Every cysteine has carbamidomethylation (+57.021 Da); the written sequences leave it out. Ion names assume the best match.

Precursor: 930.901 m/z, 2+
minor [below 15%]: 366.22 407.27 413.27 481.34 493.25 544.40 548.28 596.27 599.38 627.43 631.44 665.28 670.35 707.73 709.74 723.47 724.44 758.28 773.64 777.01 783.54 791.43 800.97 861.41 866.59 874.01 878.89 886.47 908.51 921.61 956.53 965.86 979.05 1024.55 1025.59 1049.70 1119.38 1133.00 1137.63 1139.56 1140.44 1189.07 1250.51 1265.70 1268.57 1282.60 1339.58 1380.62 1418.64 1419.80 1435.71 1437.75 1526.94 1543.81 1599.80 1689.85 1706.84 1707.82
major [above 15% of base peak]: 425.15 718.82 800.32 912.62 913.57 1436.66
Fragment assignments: 1436.66 y11, 800.32 y12++, 718.82 y11++, 425.15 b3, 874.01 y13++, 1437.75 y11 isotope, 1024.55 y7, 1139.56 y8, 1268.57 y9, 861.41 y6, 1339.58 y10, 1380.62 b11, 1137.63 b9, 1265.70 b10, 1418.64 y11-H2O, 407.27 b3-H2O, 670.35 y10++, 596.27 y4, 1599.80 y12, 724.44 y5, 1543.81 b12, 1250.51 y9-H2O, 1140.44 y8 isotope, 1706.84 b13, 481.34 y3, 1025.59 y7 isotope, 1707.82 b13 isotope, 1419.80 y11-H2O isotope
Sequence: NFYPAEDYHQDYYK(+8), 0.99
Mods: a heavy SILAC label on K14
Formula: C81[13C]6H109N17[15N]2O27
Calculated mass: 1859.7882 Da
Precursor neutral mass: 1859.787 Da
Order taken from the database: none

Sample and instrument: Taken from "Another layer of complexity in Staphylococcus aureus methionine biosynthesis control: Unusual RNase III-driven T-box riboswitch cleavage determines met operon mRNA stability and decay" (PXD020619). Derived from Staphylococcus aureus subsp. aureus str. Newman. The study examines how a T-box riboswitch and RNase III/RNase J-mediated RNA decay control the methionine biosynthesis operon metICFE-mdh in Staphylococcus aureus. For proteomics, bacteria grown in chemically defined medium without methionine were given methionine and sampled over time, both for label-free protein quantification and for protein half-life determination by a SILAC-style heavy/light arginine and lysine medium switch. Sample conditions: strain: Newman; material: cells; medium: chemically defined medium without methionine; treatment: methionine addition after methionine deprivation; dose: 10 mM methionine. The proteins had been digested by trypsin. Expect fragment mass errors of up to 0.5 m/z.